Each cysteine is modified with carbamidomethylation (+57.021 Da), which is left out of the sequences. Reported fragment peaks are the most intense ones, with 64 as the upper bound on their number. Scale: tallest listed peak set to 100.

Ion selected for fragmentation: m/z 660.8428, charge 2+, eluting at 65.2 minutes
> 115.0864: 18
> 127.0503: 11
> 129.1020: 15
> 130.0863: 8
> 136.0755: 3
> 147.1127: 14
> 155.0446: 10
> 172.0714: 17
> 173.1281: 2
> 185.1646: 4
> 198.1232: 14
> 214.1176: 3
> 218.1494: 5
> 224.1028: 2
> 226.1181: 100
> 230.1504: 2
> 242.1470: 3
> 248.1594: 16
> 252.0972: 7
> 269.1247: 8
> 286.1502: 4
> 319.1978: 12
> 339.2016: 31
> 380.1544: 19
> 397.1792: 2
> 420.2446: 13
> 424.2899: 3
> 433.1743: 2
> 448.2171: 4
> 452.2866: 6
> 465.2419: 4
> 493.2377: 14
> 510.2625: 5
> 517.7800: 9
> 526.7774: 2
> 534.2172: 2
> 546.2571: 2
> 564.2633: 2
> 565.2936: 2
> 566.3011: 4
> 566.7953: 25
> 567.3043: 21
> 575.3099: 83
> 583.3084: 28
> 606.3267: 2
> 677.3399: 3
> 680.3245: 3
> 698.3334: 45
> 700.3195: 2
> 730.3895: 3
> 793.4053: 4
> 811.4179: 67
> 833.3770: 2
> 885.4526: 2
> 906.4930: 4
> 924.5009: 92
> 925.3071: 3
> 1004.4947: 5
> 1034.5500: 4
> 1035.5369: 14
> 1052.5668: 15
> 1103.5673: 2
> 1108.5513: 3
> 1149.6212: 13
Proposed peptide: GNPQLIDYTATK
How sure: 99%
Molecular formula: C58H93N15O20; Theoretical neutral mass: 1319.6721 Da; Cleavages seen: 10 of 11; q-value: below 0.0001; From protein: Short chain dehydrogenase (BATR1942_20815, A0ABN3ZJG4); Position in protein: 184-195; Taxon: Bacillus atrophaeus; Precursor neutral mass: 1319.671 Da; Order not shown by the fragments: G1-N2
Peak annotations: 129.1020 is y1-H2O, 130.0863 is y1-NH3, 136.0755 is Y immonium, 147.1127 is y1, 155.0446 is b2-NH3, 172.0714 is b2, 198.1232 is int PQ-CO, 226.1181 is int PQ, 230.1504 is y2-H2O, 242.1470 is int QL, 248.1594 is y2, 252.0972 is b3-NH3, 269.1247 is b3, 319.1978 is y3, 339.2016 is int PQL, 380.1544 is b4-NH3, 397.1792 is b4, 420.2446 is y4, 452.2866 is int PQLI, 493.2377 is b5-NH3, 510.2625 is b5, 517.7800 is y9-H2O(2+), 526.7774 is y9(2+), 565.2936 is y5-H2O, 566.3011 is y10-H2O(2+), 566.7953 is y10-NH3(2+), 575.3099 is y10(2+), 583.3084 is y5, 606.3267 is b6-NH3, 680.3245 is y6-H2O, 698.3334 is y6, 793.4053 is y7-H2O, 811.4179 is y7, 906.4930 is y8-H2O, 924.5009 is y8, 1034.5500 is y9-H2O, 1035.5369 is y9-NH3, 1052.5668 is y9, 1149.6212 is y10

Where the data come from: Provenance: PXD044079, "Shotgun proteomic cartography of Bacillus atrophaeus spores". Source species: Bacillus atrophaeus ATCC 9372. The sample: strain: ATCC 9372; material: spores; extract: SDS-PAGE single band, trypsin digest. Proteins were subjected to digestion with trypsin. Spectrometer: Q Exactive HF.